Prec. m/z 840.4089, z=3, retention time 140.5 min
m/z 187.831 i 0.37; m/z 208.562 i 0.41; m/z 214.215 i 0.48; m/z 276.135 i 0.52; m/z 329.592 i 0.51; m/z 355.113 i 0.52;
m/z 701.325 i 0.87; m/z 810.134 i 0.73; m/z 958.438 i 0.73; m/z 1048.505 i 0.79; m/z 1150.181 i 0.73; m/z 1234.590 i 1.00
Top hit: AGFVLDEGLANPTDAFTVFYSER
ID confidence: 60%
Runners-up: none
Measured neutral mass: 2518.205 Da
Marked peaks:
y5: 701.33
y8: 1048.51
y10: 1234.59
b3: 276.14

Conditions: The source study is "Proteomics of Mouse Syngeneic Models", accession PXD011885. The biological material was derived from Mus musculus. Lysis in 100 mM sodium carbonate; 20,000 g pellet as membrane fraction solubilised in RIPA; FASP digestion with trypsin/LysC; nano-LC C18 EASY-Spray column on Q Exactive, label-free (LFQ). Sample details: strain: LLCsr; tumor type: lung cancer; extract: membrane-enriched fraction. The protease used was trypsin. Instrument: Q Exactive (fragmentation by HCD).